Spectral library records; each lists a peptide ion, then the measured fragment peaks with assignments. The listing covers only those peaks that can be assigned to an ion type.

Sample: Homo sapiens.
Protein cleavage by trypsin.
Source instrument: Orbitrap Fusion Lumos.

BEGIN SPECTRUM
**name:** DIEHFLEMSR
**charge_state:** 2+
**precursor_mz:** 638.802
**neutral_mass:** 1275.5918
120.080   5747 <imm F>
175.119   3071 <y1>
201.123   7031 <a2>
229.118   2515 <b2>
393.195   2006 <y3>
460.226   3804 <y7^2>
495.220   1704 <b4>
522.235   2756 <y4>
524.745   1226 <y8^2>
635.316   4753 <y5>
642.287   1816 <b5>
782.388   10000 <y6>
919.447   4426 <y7>
1048.479   3345 <y8>
END SPECTRUM
Reliability: 99%

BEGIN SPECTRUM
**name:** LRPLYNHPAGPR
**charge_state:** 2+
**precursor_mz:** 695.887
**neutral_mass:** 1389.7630
136.075   1953 <imm Y>
175.118   860 <y1>
211.144   417 <int(PL)>
253.165   6057 <b2-17>
255.142   268 <y2-17>
270.192   3248 <b2>
312.167   420 <y3-17>
329.192   287 <y3>
447.752   239 <b7^2>
480.258   639 <y5-17>
488.251   237 <int(PLYN)>
497.284   1222 <y5>
531.795   308 <b9^2>
552.788   260 <y10-17^2>
553.285   261 <y10-17^2 iso1>
561.297   2172 <y10^2>
630.829   520 <y11-17^2>
634.344   581 <y6>
686.880   551 <p-18^2>
687.375   3215 <p-17^2>
748.382   444 <y7>
757.427   282 <b6>
866.498   570 <a7>
894.492   1470 <b7>
911.443   754 <y8>
1024.519   257 <y9>
1104.557   607 <y10-17>
1119.607   486 <b10>
1121.584   10000 <y10>
END SPECTRUM
Reliability: 99%

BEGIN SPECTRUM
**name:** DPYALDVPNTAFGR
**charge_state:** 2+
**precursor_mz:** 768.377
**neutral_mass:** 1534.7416
136.075   5184 <imm Y>
175.118   608 <y1>
185.092   2031 <a2>
213.086   1673 <b2>
332.161   1059 <int(PYA)>
358.141   1140 <b3-18>
376.151   4575 <b3>
447.187   4543 <b4>
560.270   2006 <b5>
665.336   940 <y6>
675.296   1406 <b6>
762.388   10000 <y7>
861.456   5537 <y8>
976.481   7847 <y9>
1089.565   5457 <y10>
1160.603   4431 <y11>
1323.661   1423 <y12>
END SPECTRUM
Reliability: 99%

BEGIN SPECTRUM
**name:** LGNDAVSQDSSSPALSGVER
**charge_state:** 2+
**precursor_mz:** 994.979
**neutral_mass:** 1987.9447
175.118   1665 <y1>
400.184   1928 <b4>
460.247   1962 <y4>
547.282   1825 <y5>
828.459   3786 <y8>
915.487   2256 <y9>
1089.558   3185 <y11>
1204.579   2721 <y12>
1332.647   2691 <y13>
1419.682   10000 <y14>
END SPECTRUM
Reliability: 99%